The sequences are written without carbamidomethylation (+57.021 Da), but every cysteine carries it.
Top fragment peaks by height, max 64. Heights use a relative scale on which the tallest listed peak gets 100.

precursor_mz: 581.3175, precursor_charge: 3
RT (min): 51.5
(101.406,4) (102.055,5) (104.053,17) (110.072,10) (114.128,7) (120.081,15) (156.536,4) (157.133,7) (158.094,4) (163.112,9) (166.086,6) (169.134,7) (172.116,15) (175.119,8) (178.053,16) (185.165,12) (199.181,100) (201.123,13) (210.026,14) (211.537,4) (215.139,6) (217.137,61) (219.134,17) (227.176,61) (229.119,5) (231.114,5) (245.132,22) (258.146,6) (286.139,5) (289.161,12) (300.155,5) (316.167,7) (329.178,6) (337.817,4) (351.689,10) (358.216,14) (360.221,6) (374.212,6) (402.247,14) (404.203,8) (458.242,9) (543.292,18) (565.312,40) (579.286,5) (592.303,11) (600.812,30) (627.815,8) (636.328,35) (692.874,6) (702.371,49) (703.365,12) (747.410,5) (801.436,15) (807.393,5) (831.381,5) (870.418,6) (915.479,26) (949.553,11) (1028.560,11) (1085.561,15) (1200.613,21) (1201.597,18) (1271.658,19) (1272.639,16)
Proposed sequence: LIMLAN(deam)GLNVHYINR [confident, 99%]
Modified residues: deamidation on N6
Bonds covered: 13 of 14
Neutral mass: 1740.931 Da
Peak labels: 104.053 = imm. M, 110.072 = imm. H, 158.094 = y1-NH3, 175.119 = y1, 199.181 = a2, 217.137 = IM-CO internal, 227.176 = b2, 245.132 = IM internal, 286.139 = N(deam)GL internal, 289.161 = y2, 300.155 = LAN(deam) internal, 316.167 = MLA internal, 351.689 = y5++, 358.216 = b3, 402.247 = y3, 458.242 = y7++, 543.292 = y9++, 565.312 = y4, 592.303 = y10-NH3++, 600.812 = y10++, 627.815 = y11-NH3++, 636.328 = y11++, 692.874 = y12++, 702.371 = y5, 801.436 = y6, 915.479 = y7, 1028.560 = y8, 1200.613 = y10, 1271.658 = y11

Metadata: Cleaved with trypsin. The mass spectrometer used was Q Exactive, with HCD as the fragmentation method.